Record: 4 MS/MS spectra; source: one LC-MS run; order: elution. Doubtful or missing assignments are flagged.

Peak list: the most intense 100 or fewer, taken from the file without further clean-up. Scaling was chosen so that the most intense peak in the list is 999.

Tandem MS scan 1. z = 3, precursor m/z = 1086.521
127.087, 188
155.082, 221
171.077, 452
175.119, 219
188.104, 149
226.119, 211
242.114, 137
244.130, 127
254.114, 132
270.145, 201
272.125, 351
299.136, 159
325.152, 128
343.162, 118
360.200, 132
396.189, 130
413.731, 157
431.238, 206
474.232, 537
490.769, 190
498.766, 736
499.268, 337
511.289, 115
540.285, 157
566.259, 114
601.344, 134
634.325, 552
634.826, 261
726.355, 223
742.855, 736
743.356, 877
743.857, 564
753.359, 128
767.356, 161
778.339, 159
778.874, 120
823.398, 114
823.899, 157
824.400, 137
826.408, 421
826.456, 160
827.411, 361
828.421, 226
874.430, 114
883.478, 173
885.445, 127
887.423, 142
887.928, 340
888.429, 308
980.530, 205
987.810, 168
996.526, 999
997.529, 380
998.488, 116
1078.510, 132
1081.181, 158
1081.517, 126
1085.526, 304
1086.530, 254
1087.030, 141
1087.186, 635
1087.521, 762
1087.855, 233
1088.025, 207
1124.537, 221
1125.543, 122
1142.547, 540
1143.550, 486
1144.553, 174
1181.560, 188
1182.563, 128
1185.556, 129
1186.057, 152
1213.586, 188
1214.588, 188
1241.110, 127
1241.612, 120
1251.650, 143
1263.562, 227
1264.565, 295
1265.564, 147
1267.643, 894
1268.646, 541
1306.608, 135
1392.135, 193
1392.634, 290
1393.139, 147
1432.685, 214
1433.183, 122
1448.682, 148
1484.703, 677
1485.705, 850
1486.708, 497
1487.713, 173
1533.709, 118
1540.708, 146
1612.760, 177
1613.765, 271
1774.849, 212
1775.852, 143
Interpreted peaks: 175.119 -> y1 +R, 474.232 -> y4 +P(ox)GE, 885.445 -> y9, 1142.547 -> y12 +GP(ox)S, 1213.586 -> y13 +A, 1484.703 -> y16 +P(ox)GT, 742.855 -> y16^2, 1612.760 -> y18 +GA, 155.082 -> b2 +GP, 242.114 -> b3 +S, 299.136 -> b4 +G, 396.189 -> b5 +P, 566.259 -> b7 +P(ox)G, 778.339 -> b9 +PD, 1263.562 -> b14, 823.398 -> b18^2, 887.423 -> b20^2 +GA, 1124.537 -> y12-H2O, 1078.510 -> b25-NH3^2, 1533.709 -> b35-NH3^2, 127.087 -> a2, 254.114 -> internal-P(ox)GT-H2O, 270.145 -> internal-P(ox)GV, 272.125 -> internal-P(ox)GT, 325.152 -> internal-GPP(ox)G, 343.162 -> internal-AP(ox)GT, 511.289 -> internal-P(ox)GVLGA, 743.356 -> y16^2+i, 743.857 -> y16^2+2i, 823.899 -> b18^2+i, 824.400 -> b18^2+2i, 1125.543 -> y12-H2O+i, 1143.550 -> y12+i, 1144.553 -> y12+2i, 1214.588 -> y13+i, 1264.565 -> b14+i, 1265.564 -> b14+2i, 1485.705 -> y16+i, 1486.708 -> y16+2i, 1487.713 -> y16+3i, 1613.765 -> y18+i
Proposed peptide: GPSGPP(ox)GPDGNKGEP(ox)GVLGAP(ox)GTAGP(ox)SGPSGLP(ox)GER (35%); else other (65%)
Measured neutral mass: 3256.541 Da

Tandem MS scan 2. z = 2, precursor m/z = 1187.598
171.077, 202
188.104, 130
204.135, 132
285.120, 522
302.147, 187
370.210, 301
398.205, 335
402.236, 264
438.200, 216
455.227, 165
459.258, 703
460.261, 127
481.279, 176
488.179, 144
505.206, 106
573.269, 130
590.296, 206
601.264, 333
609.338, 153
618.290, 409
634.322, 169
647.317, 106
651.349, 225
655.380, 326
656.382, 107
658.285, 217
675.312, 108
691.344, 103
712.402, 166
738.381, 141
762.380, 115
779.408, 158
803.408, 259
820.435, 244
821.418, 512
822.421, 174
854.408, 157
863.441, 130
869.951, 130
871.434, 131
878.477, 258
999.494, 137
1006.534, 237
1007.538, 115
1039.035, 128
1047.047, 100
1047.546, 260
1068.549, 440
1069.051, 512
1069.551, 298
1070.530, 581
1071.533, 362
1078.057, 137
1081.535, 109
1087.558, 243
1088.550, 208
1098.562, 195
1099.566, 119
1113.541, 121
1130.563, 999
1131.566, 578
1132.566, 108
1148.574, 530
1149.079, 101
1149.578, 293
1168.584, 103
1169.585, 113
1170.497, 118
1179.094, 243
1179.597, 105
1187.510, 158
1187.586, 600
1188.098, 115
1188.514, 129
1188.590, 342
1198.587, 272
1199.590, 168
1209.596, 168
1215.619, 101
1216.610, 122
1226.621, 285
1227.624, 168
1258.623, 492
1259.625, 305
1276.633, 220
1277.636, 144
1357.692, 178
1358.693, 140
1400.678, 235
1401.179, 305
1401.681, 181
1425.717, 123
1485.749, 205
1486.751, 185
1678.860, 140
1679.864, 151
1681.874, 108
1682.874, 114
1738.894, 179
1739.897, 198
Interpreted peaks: nothing assigned
Proposed peptide: no peptide assigned
Measured neutral mass: 2373.181 Da

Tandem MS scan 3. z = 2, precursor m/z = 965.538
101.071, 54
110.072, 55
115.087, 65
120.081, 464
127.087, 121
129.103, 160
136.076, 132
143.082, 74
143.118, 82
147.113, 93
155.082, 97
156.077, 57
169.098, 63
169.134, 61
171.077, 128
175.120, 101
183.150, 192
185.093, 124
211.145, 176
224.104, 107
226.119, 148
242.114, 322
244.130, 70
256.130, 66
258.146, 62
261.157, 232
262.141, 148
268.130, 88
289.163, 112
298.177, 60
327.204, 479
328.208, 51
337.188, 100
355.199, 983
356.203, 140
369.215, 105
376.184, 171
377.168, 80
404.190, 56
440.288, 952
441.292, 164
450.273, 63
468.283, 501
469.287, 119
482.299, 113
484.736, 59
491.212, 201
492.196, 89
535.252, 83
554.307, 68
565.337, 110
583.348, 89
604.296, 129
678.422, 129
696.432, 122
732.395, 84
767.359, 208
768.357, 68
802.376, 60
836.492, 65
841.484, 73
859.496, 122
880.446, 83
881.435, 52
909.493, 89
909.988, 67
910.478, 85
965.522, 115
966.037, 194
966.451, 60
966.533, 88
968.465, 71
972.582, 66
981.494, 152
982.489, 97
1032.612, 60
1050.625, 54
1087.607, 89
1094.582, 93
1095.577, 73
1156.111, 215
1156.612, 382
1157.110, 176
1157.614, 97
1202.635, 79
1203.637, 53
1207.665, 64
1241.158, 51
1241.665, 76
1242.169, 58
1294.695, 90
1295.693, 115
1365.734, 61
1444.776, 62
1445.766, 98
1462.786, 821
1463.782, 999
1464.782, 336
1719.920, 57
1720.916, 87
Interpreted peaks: 147.113 -> y1 +K, 261.157 -> y2 +N, 376.184 -> y3 +N(deam), 491.212 -> y4 +D, 604.296 -> y5 +L, 767.359 -> y6 +Y, 880.446 -> y7 +L, 981.494 -> y8 +T, 1094.582 -> y9 +L, 1207.665 -> y10 +L, 1294.695 -> y11 +S, 1365.734 -> y12 +A, 1462.786 -> y13 +P, 1719.920 -> y16 +SGL, 211.145 -> b2 +LP, 298.177 -> b3 +S, 355.199 -> b4 +G, 468.283 -> b5 +L, 565.337 -> b6 +P, 836.492 -> b9 +ASL, 1050.625 -> b11 +LT, 129.103 -> y1-H2O, 244.130 -> y2-NH3, 1444.776 -> y13-H2O, 1445.766 -> y13-NH3, 337.188 -> b4-H2O, 450.273 -> b5-H2O, 1032.612 -> b11-H2O, 183.150 -> a2, 327.204 -> a4, 440.288 -> a5, 224.104 -> internal-PSG-H2O, 242.114 -> internal-PSG, 256.130 -> internal-PAS, 258.146 -> internal-SGL, 369.215 -> internal-LPAS, 482.299 -> internal-PASLL, 583.348 -> internal-PASLLT, 136.076 -> immonium Y, 328.208 -> a4+i, 356.203 -> b4+i, 441.292 -> a5+i, 469.287 -> b5+i, 768.357 -> y6+i, 982.489 -> y8+i, 1095.577 -> y9+i, 1295.693 -> y11+i, 1463.782 -> y13+i, 1464.782 -> y13+2i, 1720.916 -> y16+i
Proposed peptide: LPSGLPASLLTLYLDN(deam)NK (75%); else LPSGLPASLLTLYLDNN(deam)K (20%)
Measured neutral mass: 1929.061 Da

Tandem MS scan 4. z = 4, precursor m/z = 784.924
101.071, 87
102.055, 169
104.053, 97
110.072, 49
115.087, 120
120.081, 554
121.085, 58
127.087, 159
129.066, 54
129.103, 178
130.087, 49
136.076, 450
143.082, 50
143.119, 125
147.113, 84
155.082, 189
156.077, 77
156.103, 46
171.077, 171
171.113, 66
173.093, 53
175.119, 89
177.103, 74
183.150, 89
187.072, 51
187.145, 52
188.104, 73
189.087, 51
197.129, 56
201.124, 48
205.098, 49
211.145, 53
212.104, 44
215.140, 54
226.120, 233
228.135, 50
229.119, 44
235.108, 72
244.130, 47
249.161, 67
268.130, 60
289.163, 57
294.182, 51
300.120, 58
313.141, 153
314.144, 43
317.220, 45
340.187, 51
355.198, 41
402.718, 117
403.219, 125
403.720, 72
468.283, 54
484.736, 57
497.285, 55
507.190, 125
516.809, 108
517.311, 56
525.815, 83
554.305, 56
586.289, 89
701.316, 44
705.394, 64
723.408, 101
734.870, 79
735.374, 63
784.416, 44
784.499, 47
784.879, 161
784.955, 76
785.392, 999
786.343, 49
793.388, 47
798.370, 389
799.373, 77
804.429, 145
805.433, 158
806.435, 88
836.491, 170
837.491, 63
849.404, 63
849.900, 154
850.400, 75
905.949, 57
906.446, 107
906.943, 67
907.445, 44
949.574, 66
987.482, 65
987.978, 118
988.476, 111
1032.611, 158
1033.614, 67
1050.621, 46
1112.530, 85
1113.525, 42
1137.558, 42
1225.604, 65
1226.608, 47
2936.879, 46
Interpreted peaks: 147.113 -> y1 +K, 294.182 -> y2 +F, 586.289 -> y4 +EY, 701.316 -> y5 +D, 798.370 -> y6 +P, 1112.530 -> y9 +SNI, 1225.604 -> y10 +I, 849.404 -> y14^2, 905.949 -> y15^2 +L, 987.482 -> y16^2 +Y, 211.145 -> b2 +LP, 355.198 -> b4 +SG, 468.283 -> b5 +L, 723.408 -> b8 +PAS, 836.491 -> b9 +L, 949.574 -> b10 +L, 1050.621 -> b11 +T, 129.103 -> y1-H2O, 130.087 -> y1-NH3, 705.394 -> b8-H2O, 1032.611 -> b11-H2O, 183.150 -> a2, 102.055 -> immonium E, 120.081 -> immonium F, 136.076 -> immonium Y, 121.085 -> immonium F+i, 799.373 -> y6+i, 837.491 -> b9+i, 906.446 -> y15^2+i, 906.943 -> y15^2+2i, 907.445 -> y15^2+3i, 987.978 -> y16^2+i, 988.476 -> y16^2+2i, 1033.614 -> b11-H2O+i, 1113.525 -> y9+i, 1226.608 -> y10+i
Proposed peptide: LPSGLPASLLTLYLDN(deam)NKISNIPDEYFK (60%); else LPSGLPASLLTLYLDNN(deam)KISNIPDEYFK (35%)
Measured neutral mass: 3135.667 Da

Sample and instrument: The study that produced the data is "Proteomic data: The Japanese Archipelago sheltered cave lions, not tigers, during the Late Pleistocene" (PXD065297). Large felid subfossils from the Japanese Archipelago, long assumed to be tigers, were examined by ancient DNA, palaeoproteomics and radiocarbon dating to resolve their identity. Palaeoproteomics checked ancient bone peptides for lion- or tiger-diagnostic variants, using reference proteomes generated from bones of a modern museum lion and tiger; these runs are the modern reference specimens. Recorded for this sample: organism: Panthera leo; material: bone; setting: modern museum specimen; extract: ammonium bicarbonate extraction, trypsin digestion. Digestion: trypsin. Spectra were acquired by HCD fragmentation; the instrument was Orbitrap Exploris 480.